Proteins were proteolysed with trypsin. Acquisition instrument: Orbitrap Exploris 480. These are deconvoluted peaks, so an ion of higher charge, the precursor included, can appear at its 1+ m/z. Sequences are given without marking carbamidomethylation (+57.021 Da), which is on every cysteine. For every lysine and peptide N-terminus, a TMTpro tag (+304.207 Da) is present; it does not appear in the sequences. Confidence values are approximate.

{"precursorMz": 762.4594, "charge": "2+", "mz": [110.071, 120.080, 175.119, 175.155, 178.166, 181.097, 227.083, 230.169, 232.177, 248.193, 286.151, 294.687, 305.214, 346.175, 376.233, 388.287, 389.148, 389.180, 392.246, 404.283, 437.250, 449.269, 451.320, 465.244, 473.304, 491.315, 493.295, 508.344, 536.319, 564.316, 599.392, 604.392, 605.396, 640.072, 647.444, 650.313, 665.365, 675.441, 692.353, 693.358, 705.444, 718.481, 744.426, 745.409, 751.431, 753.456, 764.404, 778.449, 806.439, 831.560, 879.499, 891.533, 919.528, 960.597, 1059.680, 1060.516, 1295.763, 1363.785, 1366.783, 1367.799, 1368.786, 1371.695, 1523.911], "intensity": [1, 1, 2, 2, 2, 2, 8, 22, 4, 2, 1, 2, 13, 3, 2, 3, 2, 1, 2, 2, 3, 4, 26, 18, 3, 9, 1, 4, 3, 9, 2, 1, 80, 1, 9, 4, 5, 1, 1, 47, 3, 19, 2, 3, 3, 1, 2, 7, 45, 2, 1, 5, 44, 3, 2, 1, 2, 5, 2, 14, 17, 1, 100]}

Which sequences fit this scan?
* CVEILPGK, 99%

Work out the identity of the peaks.
451.320 y1+, 508.344 y2+, 605.396 y3+, 718.481 y4+, 831.560 y5+, 960.597 y6+, 1059.680 y7+, 465.244 b1+, 564.316 b2+, 693.358 b3+, 806.439 b4+, 919.528 b5+, 491.315 y2-NH3+, 437.250 a1+, 536.319 a2+, 665.365 a3+, 778.449 a4+, 891.533 a5+, 753.456 precursor-H2O++, 1523.911 precursor+, 305.214 cleaved tag